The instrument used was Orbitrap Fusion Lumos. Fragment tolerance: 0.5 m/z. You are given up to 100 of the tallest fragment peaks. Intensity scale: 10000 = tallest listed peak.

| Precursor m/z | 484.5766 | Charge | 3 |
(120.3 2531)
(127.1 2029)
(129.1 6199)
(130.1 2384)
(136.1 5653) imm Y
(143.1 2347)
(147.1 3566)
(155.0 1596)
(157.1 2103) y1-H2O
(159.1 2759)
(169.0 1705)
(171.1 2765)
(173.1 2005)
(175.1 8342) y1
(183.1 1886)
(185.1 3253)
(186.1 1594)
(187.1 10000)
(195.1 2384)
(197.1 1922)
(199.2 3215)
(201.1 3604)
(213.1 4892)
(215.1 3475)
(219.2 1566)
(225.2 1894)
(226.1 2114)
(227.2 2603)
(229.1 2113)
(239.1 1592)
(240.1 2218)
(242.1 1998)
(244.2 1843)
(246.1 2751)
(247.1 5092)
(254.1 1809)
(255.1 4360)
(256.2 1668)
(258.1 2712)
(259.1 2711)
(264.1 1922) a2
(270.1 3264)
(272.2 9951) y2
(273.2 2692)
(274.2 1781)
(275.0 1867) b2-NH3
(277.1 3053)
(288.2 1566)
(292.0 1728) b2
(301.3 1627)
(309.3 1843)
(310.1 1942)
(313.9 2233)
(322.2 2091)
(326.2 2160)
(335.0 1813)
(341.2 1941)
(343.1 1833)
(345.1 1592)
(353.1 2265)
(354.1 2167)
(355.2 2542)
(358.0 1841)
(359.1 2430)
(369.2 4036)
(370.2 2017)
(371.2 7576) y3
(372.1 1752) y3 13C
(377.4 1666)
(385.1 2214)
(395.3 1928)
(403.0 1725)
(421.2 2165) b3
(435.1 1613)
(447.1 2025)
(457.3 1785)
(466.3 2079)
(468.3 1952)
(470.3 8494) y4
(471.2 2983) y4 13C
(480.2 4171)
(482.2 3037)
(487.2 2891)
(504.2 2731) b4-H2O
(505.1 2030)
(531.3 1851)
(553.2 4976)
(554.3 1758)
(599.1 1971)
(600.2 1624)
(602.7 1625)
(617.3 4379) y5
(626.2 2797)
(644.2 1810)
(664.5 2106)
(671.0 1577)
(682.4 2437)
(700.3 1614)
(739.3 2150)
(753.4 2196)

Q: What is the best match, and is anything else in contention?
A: QYETLAEM[Oxidation]VVPR
Probability correct: 0.99

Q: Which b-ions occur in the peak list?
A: b2 and b3.

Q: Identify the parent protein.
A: V-type proton ATPase subunit C 1 (Atp6v1c1, Q5FVI6), residues 200 to 211.

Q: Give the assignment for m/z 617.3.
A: m/z 617.3: y5, the last 5 residues (MVVPR), charge 1+.